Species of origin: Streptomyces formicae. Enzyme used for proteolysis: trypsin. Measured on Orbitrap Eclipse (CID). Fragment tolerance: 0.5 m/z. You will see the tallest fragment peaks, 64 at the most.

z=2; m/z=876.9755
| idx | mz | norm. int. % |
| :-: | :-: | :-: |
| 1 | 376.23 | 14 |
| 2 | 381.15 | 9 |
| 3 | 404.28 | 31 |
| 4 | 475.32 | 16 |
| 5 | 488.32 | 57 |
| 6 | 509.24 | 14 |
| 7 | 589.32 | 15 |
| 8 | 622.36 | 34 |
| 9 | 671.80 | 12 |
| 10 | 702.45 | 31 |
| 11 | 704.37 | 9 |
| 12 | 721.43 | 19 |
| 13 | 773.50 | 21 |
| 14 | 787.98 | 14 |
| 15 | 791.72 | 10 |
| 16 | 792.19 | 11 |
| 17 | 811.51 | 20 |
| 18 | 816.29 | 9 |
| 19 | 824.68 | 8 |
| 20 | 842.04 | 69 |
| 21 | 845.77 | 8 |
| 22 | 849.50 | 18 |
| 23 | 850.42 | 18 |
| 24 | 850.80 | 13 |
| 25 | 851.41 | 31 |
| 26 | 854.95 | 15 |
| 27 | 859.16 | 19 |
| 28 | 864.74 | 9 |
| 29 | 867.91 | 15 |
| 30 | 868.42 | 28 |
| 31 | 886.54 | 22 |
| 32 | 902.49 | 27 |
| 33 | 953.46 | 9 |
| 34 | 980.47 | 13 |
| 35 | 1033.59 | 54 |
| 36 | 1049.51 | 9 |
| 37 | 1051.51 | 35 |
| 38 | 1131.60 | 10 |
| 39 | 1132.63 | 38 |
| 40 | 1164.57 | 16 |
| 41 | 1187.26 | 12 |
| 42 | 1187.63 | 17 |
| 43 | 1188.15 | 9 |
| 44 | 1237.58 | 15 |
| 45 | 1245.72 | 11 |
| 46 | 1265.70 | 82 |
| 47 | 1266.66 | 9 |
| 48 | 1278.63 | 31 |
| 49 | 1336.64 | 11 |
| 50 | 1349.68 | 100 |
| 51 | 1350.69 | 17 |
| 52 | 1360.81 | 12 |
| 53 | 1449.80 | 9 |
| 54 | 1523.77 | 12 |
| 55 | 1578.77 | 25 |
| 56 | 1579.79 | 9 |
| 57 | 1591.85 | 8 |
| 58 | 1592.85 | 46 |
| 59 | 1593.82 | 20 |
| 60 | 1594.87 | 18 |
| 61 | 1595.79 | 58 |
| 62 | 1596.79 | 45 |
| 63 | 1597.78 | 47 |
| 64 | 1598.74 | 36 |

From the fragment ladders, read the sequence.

Precursor at m/z 876.9755 and 2+, hence neutral mass 1751.936 Da.

In the y series, reading runs from the C-terminus and begins at water plus a proton (19.018):
y? 488.32: +469.30 = a gap, not read here
y? 704.37: +216.05 = a gap that may be D + T, or E + S (this step gives no order)
y? 851.41: +147.04 = F
y? 980.47: +129.06 = E
y? 1051.51: +71.04 = A
y? 1164.57: +113.06 = L/I
y? 1278.63: +114.06 = N
y? 1349.68: +71.05 = A
Between the last y ion and the whole peptide (MH+): 403.26 = V with the terminal +304.21

b series, N-terminal end first, starting from the mass of a proton (1.007):
b1 404.28: +403.27 = V with the terminal +304.21
b2 475.32: +71.04 = A
b3 589.32: +114.00 = N
b4 702.45: +113.13 = L/I
b5 773.50: +71.05 = A
b6 902.49: +128.99 = E
b7 1049.51: +147.02 = F
b9 1265.70: +216.19 = a gap that may be D + T, or E + S (this step gives no order)
b10 1336.64: +70.94 = A
b11 1449.80: +113.16 = L/I
b12 1578.77: +128.97 = E
Spacing between the final b ion and MH+ minus water: 156.16 = R

Putting the steps together: [TMTpro]-VANLAEF<gap 216.19>ALER. This is not a full sequence. Each L may be isoleucine.

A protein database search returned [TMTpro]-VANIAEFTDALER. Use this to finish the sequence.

The gap of 216.19 is TD, calculated 216.075.
The peptide's calculated mass is 1751.938 Da.

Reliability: secure
Ion assignments: {"y12": 1349.68, "b9": 1265.70, "y4": 488.32, "b8-H2O": 1132.63, "y9": 1051.51, "b1": 404.28, "y11": 1278.63, "y7": 851.41, "b4": 702.45, "b6": 902.49, "b12": 1578.77, "b5": 773.50, "y12+i": 1350.69, "y10": 1164.57, "b2": 475.32, "b3": 589.32, "prec-H2O²⁺": 867.91, "a1": 376.23, "y8": 980.47, "b10": 1336.64, "b11": 1449.80, "b12+i": 1579.79, "b7": 1049.51, "y6": 704.37, "b9+i": 1266.66}